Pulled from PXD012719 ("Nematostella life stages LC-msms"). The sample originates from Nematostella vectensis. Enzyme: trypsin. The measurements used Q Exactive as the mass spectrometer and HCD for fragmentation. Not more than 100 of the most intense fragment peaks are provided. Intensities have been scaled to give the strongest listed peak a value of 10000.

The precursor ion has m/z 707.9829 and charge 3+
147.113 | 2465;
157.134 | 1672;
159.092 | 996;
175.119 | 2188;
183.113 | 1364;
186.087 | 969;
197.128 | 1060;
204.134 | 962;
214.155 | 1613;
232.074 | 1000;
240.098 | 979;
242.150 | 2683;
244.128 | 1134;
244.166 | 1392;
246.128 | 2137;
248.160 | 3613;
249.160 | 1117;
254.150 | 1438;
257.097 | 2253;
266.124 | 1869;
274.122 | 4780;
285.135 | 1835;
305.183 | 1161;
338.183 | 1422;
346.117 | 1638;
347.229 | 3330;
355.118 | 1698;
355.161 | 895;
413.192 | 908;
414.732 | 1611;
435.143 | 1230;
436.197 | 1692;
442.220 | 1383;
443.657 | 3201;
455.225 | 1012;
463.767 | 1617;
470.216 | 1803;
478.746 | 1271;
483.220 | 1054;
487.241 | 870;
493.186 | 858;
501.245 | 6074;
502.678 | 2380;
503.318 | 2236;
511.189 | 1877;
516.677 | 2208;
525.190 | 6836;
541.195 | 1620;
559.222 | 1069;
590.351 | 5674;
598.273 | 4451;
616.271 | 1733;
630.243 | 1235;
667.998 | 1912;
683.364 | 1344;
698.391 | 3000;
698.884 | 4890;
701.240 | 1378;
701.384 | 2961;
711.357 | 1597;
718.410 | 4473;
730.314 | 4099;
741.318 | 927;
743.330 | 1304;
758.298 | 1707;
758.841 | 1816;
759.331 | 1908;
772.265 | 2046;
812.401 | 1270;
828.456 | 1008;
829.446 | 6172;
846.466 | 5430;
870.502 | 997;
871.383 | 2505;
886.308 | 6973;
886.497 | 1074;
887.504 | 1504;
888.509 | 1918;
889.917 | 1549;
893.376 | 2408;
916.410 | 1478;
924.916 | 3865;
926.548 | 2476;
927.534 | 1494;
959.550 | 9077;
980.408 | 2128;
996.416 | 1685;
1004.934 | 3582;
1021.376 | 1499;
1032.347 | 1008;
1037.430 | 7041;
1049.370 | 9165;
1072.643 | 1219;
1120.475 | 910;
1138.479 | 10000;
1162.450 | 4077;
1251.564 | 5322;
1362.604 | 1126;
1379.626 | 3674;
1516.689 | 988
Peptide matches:
1) LC(cam)ANFHQITGSYNDYYR | 0.90
Monoisotopic mass: 2120.9374 Da
Precursor mass error: -5.0 ppm
Intensity explained: 32%
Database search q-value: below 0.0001
Source protein: 26S proteasome non-ATPase regulatory subunit 13 (NEMVEDRAFT_v1g79078, A7RF73)
Location: 158-174
Stretches of unproven order: A3-F5
Fragment annotation:
m/z 1138.479: y9
m/z 1037.430: y8
m/z 501.245: y3
m/z 1251.564: y10
m/z 274.122: b2
m/z 730.314: y5
m/z 924.916: y15++
m/z 1379.626: y11
m/z 1004.934: y16++
m/z 871.383: b7
m/z 893.376: y6
m/z 175.119: y1
m/z 246.128: a2
m/z 980.408: y7
m/z 758.841: y12++
m/z 470.216: int ANFH
m/z 616.271: y4
m/z 436.197: b7++
m/z 996.416: y16-NH3++
m/z 346.117: int C(cam)AN
m/z 916.410: y15-NH3++
m/z 338.183: y2
m/z 743.330: b6
m/z 1362.604: y11-NH3
m/z 1516.689: y12
m/z 1120.475: y9-H2O
m/z 413.192: int FHQ
m/z 493.186: int C(cam)ANF